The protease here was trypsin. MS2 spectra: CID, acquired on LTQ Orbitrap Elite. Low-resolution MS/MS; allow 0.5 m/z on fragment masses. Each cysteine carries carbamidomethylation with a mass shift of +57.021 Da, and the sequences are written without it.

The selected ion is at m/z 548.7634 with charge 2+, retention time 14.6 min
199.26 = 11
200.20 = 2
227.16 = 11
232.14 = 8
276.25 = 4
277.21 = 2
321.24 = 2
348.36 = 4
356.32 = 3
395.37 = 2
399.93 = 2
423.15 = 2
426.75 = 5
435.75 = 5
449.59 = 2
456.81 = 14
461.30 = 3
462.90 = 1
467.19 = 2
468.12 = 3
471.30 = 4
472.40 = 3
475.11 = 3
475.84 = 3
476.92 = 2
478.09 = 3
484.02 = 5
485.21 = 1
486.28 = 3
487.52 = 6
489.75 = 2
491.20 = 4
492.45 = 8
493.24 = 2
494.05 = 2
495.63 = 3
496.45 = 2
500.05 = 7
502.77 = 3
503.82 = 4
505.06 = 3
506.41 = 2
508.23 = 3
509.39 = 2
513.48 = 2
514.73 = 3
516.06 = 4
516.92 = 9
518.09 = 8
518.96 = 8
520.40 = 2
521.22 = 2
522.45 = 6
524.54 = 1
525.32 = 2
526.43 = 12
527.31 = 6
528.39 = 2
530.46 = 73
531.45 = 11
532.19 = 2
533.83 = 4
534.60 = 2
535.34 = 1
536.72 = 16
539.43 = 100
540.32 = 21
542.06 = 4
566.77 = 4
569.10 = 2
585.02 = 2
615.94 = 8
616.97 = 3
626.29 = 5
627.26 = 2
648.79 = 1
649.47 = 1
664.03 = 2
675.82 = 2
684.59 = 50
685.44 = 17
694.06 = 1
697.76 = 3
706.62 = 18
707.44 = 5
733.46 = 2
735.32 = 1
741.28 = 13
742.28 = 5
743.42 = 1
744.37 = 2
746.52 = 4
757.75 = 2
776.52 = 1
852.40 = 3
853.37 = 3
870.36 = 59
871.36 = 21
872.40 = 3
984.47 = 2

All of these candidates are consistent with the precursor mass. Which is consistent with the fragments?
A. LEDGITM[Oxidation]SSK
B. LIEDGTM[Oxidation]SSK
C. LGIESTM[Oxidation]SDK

It is B, LIEDGTM[Oxidation]SSK. Tally of matched b and y ions: 6 for A, 13 for B and 4 for C.

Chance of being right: 99%
Fragment ions: 539.43 = precursor-H2O++, 870.36 = y8, 871.36 = y8 iso1, 741.28 = y7, 227.16 = b2, 199.26 = a2, 742.28 = y7 iso1, 626.29 = y6, 471.30 = b4, 853.37 = y8-NH3, 356.32 = b3, 852.40 = y8-H2O, 468.12 = y4, 569.10 = y5, 321.24 = y3, 627.26 = y6 iso1